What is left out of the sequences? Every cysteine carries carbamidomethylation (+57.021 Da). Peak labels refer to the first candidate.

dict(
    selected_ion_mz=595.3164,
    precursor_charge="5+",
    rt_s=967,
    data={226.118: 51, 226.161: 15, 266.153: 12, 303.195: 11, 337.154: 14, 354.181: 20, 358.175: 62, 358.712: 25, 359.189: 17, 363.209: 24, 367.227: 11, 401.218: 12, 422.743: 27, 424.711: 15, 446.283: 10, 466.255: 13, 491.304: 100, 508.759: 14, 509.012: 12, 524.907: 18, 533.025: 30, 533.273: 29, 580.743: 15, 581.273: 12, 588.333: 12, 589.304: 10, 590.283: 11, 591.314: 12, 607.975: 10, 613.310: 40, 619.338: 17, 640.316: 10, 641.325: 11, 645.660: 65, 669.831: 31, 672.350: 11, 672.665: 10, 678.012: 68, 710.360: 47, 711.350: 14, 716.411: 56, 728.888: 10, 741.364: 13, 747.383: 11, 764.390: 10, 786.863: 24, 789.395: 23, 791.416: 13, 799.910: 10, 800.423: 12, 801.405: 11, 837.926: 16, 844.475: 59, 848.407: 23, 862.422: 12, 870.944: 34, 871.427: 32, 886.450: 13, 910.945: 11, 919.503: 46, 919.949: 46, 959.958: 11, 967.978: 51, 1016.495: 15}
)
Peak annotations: y_3 +PQN 358.175; y_7 848.407; y_7++ 424.711; y_11++ 669.831; y_13++ +PH 786.863; y_15++ +PA 870.944; y_16+++ +P 613.310; y_17++ +P 967.978; y_17+++ 645.660; y_18++ +P 1016.495; y_18+++ 678.012; y_19+++ +P 710.360; b_2 +KP 226.161; b_5 +PPA 491.304; b_7 +PQ 716.411; b_7++ 358.712; b_8 +Q 844.475; b_8++ 422.743; y_15-NH3++ 862.422; y_16-NH3++ 910.945; int(PPA) 266.153; int(PQQ) 354.181; int(PPPA) 363.209
First choice: KPPPAPQQPPPPPAPHPQQHPQQHPQN [high]
Mods: none | Theoretical neutral mass: 2971.4954 Da | Mass error: +16.9 ppm | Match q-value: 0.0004 | Protein: Cytoskeleton-associated protein 4 (CKAP4, Q07065) | Residues: 35-61 | Precursor neutral mass: 2971.546 Da

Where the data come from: Derived from Homo sapiens. For digestion, trypsin was used. Data were collected with HCD fragmentation on Q Exactive.